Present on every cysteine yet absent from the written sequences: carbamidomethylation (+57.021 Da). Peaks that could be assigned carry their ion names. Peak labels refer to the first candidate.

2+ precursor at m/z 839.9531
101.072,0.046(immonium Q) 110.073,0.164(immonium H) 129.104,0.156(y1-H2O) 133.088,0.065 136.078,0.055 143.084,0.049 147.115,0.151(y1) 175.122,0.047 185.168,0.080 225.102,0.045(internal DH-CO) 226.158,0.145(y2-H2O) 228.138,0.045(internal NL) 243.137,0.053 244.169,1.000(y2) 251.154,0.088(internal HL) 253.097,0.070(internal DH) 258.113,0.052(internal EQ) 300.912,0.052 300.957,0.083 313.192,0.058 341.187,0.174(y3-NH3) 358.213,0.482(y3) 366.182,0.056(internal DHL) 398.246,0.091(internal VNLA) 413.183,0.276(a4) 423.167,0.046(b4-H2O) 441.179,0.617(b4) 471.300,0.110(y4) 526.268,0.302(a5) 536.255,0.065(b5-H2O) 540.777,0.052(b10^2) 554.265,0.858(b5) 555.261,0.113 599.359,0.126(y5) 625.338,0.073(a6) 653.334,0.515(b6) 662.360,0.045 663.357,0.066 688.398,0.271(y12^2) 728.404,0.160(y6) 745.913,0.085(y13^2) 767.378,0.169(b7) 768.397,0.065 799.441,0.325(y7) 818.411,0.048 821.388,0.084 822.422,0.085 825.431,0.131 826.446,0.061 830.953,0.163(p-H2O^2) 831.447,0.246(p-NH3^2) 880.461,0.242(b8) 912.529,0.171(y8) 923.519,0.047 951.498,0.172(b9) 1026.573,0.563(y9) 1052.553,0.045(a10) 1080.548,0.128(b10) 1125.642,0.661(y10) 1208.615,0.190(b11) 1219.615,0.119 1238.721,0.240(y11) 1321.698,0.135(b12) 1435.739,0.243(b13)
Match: STDHLVNLAEQINPK, almost certain, 99%
PTMs: none; Formula: C72H119N21O25; Monoisotopic mass: 1677.8686 Da; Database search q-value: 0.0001; Residues whose order the peaks leave open: S1-T2

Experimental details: Experimental condition: material: bacterial cells; medium: meat simulation medium; time: exponential growth phase. Protease used: trypsin. Which instrument and fragmentation? Q Exactive HF-X and HCD.